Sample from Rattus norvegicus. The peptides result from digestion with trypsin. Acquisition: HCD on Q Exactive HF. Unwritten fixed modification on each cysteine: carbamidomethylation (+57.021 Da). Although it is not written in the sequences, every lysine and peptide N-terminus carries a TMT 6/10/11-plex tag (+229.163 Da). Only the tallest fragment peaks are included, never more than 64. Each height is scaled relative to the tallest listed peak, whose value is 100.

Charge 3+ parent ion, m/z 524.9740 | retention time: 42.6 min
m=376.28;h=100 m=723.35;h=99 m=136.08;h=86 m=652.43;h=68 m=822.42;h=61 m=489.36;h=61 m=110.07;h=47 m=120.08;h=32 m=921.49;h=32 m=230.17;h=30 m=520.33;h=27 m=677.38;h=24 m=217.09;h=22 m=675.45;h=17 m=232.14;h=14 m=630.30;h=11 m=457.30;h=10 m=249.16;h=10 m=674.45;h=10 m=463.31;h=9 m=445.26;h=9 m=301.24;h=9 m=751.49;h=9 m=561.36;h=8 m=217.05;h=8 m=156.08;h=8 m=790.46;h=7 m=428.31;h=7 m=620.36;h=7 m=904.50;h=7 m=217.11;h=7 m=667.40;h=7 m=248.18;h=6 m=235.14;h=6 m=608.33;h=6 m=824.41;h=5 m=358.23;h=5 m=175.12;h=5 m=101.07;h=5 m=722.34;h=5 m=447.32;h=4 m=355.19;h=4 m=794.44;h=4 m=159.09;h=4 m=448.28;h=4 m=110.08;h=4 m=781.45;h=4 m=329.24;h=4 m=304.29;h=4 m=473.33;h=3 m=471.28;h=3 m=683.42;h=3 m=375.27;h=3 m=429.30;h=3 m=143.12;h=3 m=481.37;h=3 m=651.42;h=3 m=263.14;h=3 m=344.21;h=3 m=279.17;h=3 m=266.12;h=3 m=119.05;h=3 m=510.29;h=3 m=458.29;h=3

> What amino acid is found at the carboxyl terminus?
Lysine [K].

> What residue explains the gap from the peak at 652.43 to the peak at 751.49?
Difference 99.06, in line with valine (V) (residue mass 99.07).

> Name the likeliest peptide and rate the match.
NTYDVVYLK
Est. probability: 99%

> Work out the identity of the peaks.
136.08 → immonium Y
230.17 → tag ion
235.14 → VY-CO internal
263.14 → VY internal
344.21 → b1
376.28 → y1
445.26 → b2
489.36 → y2
608.33 → b3
652.43 → y3
723.35 → b4
751.49 → y4
822.42 → b5
921.49 → b6

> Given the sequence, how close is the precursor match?
Calculated m/z 524.9728 implies an error of +2.3 ppm.